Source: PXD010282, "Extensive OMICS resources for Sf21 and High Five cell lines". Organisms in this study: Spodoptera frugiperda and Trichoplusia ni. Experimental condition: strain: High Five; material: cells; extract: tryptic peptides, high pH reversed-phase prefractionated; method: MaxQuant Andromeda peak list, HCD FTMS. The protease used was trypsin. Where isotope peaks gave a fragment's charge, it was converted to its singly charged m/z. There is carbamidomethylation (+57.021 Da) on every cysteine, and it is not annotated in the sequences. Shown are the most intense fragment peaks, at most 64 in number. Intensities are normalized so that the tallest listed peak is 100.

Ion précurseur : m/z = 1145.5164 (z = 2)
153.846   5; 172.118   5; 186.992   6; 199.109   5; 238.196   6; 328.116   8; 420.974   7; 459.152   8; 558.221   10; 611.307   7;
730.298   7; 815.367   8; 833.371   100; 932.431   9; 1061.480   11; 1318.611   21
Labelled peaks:
m/z 833.371: y7
m/z 932.431: y8
m/z 1061.480: y9
m/z 1318.611: y12
m/z 730.298: b7
m/z 815.367: y7-18
m/z 328.116: int(PDD)
m/z 459.152: int(PDDM)
m/z 558.221: int(PDDMV)
Peptide matches:
1) EDEVGAEELSAVEVPDDMVEK (90%)
Mods: none
Chemical formula: C95H152N22O41S
Precursor error: -1.0 ppm
Share of listed intensity explained: 82%
Backbone bonds with an ion: 5 of 20
Taxon: Trichoplusia ni
Observed mass: 2289.018 Da